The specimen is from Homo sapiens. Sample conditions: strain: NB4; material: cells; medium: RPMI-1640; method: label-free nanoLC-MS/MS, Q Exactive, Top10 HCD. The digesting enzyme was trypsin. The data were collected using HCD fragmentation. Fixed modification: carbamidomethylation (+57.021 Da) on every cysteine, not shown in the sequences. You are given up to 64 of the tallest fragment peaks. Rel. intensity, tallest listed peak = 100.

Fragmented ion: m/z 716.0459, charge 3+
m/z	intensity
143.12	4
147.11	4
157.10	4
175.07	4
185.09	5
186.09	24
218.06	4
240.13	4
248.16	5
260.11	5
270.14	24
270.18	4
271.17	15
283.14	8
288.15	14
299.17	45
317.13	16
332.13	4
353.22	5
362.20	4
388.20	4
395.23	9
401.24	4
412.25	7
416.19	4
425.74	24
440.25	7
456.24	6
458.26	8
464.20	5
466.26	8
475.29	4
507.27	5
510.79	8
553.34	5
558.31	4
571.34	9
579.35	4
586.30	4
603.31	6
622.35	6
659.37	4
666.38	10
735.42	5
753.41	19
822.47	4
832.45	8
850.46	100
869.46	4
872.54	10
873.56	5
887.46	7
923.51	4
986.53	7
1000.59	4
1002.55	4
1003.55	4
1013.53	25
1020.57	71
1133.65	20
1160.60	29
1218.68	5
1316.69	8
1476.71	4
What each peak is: y8 850.46 | y10 1160.60 | y9 1013.53 | b3-H2O 270.14 | y8 2+ 425.74 | y7 753.41 | VCG internal 317.13 | b3 288.15 | y6 666.38 | b6 571.34 | y3 395.23 | y12 1316.69 | y8-H2O 832.45 | b5 458.26 | b5-H2O 440.25 | b10 986.53 | b9 887.46 | PSSLAF internal 603.31 | CGVF internal 464.20 | y2 248.16 | PS internal 185.09 | VC internal 260.11 | y9 2+ 507.27 | b6-H2O 553.34 | VCGV internal 416.19 | GIV internal 270.18 | y5 579.35 | GV internal 157.10 | y1 147.11 | b9-H2O 869.46 | CG internal 218.06 | b2 175.07 | y13 1476.71 | b4 401.24
Proposed peptides:
#1 SSLIGIVCGVFYPSSLAFTK: high, 99%
PTMs: only the fixed ones | Calculated monoisotopic mass: 2145.1180 Da | Cleavages seen: 17 of 19 | Protein match: Complex I assembly factor TMEM126B, mitochondrial (TMEM126B, Q8IUX1) | Precursor neutral mass: 2145.116 Da | Order not shown by the fragments: L16-A17